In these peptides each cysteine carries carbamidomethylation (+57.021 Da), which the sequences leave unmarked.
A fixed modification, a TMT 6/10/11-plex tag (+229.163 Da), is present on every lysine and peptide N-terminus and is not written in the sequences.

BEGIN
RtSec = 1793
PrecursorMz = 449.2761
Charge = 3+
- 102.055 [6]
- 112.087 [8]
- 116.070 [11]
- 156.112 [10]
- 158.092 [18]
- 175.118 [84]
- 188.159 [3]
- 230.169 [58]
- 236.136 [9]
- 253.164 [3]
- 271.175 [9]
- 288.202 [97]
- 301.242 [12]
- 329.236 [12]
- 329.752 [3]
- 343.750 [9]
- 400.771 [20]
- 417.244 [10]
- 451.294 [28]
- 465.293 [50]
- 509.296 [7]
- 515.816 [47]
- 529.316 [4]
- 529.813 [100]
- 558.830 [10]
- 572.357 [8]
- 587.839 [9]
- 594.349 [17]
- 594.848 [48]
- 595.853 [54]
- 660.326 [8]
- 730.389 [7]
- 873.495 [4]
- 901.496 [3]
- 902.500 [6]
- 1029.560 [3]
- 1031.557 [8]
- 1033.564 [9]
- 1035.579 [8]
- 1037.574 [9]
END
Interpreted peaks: immonium E (102.055), immonium R-NH3 (112.087), y1-NH3 (158.092), y1 (175.118), cleaved tag (230.169), y2-NH3 (271.175), y2 (288.202), a1 (301.242), b1 (329.236), b2^2 (343.750), b3^2 (400.771), y3 (417.244), b4^2 (465.293), y6^2 (509.296), b5^2 (529.813), y5 (660.326), KNEE internal (730.389)
Call: VKNEEIR (0.99)
Chemical formula: C53[13C]8H106N14[15N]2O17 | Intensity explained: 62% | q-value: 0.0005 | Taxon: Mus musculus | Residues the ladder does not order: none

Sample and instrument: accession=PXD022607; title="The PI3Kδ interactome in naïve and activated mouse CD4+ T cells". The analysed material came from Mus musculus. Sample details: material: CD4+ T cell blasts; extract: streptavidin affinity purification; mixed: p110δ-AviTag vs control pull-down, unstimulated vs TCR-stimulated. Proteins were proteolysed with trypsin. Measured on Q Exactive Plus (HCD).